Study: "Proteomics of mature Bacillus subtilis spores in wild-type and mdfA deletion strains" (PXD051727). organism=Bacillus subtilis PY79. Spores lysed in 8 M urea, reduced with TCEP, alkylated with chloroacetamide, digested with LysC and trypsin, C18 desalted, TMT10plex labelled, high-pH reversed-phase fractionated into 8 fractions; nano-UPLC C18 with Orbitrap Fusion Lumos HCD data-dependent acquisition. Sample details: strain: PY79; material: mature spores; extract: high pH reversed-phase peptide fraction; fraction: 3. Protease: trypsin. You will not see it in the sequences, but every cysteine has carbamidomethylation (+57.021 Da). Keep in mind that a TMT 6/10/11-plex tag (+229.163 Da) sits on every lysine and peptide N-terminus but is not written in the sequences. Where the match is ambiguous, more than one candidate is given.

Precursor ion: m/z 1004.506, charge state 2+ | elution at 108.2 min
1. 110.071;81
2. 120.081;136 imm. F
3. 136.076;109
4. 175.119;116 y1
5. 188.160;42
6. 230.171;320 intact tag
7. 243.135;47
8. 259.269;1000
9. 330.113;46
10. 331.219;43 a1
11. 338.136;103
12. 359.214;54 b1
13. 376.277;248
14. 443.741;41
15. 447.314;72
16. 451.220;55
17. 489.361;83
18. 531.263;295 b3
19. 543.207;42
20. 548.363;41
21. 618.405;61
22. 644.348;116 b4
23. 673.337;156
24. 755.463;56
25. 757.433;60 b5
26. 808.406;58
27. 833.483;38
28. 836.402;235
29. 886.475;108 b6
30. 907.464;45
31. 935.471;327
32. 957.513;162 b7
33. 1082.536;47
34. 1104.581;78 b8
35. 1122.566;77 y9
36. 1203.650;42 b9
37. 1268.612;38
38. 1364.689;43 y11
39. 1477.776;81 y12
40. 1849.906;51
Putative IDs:
* EGDILEAFVMQEIER, probability 0.90
Modifications: only the fixed ones; Theoretical neutral mass: 2007.0186 Da; Explained intensity: 36%; Bonds covered: 9 of 14; Protein match: Translation initiation factor IF-2 (infB, P17889); Protein positions: 701-715; Measured neutral mass: 2006.997 Da; Stretches of unproven order: G2-D3, M10-E14